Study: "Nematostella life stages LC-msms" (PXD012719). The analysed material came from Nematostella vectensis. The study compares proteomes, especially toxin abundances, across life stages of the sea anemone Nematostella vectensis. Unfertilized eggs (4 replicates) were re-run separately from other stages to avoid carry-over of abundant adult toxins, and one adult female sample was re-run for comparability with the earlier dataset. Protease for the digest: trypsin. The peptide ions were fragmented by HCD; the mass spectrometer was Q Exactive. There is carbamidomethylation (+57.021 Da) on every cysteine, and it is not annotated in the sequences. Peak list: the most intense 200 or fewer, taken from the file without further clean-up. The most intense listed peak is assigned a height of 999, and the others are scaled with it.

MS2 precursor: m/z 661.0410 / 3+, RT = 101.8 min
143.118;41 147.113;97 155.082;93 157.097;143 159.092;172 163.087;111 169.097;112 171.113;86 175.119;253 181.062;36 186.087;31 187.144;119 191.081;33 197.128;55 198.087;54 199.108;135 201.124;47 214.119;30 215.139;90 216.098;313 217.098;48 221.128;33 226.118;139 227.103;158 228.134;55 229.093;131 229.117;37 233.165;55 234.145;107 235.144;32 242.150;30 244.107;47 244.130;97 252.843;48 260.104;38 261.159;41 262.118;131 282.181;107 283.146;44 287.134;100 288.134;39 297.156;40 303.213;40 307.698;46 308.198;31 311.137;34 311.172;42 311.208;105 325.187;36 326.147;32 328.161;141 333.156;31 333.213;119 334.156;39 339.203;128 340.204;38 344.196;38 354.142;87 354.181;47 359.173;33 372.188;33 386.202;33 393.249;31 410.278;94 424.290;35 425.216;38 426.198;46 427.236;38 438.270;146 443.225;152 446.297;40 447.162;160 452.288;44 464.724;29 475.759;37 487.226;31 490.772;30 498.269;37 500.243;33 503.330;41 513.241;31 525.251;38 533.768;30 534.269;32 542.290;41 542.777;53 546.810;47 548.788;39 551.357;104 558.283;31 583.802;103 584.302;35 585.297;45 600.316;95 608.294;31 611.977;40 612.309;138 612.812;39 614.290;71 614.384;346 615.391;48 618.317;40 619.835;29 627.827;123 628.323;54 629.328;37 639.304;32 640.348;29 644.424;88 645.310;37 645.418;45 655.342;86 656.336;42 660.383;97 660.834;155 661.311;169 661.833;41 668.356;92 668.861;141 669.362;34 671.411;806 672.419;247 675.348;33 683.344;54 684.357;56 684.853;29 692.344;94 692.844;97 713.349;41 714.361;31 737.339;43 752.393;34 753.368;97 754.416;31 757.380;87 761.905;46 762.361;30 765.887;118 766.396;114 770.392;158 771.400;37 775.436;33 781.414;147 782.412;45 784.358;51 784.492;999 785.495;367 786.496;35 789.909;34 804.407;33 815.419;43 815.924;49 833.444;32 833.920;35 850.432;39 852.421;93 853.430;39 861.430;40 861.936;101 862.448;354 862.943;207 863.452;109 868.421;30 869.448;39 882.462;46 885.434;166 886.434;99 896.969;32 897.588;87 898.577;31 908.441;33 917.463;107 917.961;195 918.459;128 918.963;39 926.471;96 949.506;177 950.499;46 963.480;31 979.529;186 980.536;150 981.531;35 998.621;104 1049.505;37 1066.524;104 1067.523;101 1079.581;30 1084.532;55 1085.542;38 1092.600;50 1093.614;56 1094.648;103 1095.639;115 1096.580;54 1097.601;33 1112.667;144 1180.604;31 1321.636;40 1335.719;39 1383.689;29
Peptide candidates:
  GVSQAVNNVNTIIGPALVSK (99%)
Calculated mass: 1980.1004 Da | Precursor error: +0.4 ppm | Source protein: Enolase (NEMVEDRAFT_v1g229475, A7S5Z0) | Residues: 61-80 | Precursor neutral mass: 1980.101 Da | Order taken from the database: G1-V2, N8-V9, P15-A16
Explained peaks:
ion	m/z
y1	147.113
b2	157.097
y4-17^2	215.139
b3-18	226.118
y2	234.145
b3	244.130
PAL internal	282.181
SQA internal	287.134
SQA internal isotope	288.134
y6^2	307.698
y6^2 isotope	308.198
VNN internal	328.161
y3	333.213
IGPA internal	339.203
IGPA internal isotope	340.204
a4	344.196
b4-18	354.181
b4	372.188
VSQA internal	386.202
b5-18	425.216
b5-17	426.198
b5	443.225
y4	446.297
b6	542.290
y6	614.384
y6 isotope	615.391
b7-17	639.304
b7	656.336
y7	671.411
y7 isotope	672.419
y8	784.492
y8 isotope	785.495
y8 2nd isotope	786.496
b9-17	852.421
b9-17 isotope	853.430
b9	869.448
y10	998.621
b11-18	1066.524
b11-18 isotope	1067.523
b11	1084.532
b11 isotope	1085.542
y11-18	1094.648
y11-17	1095.639
y11	1112.667
b12-17	1180.604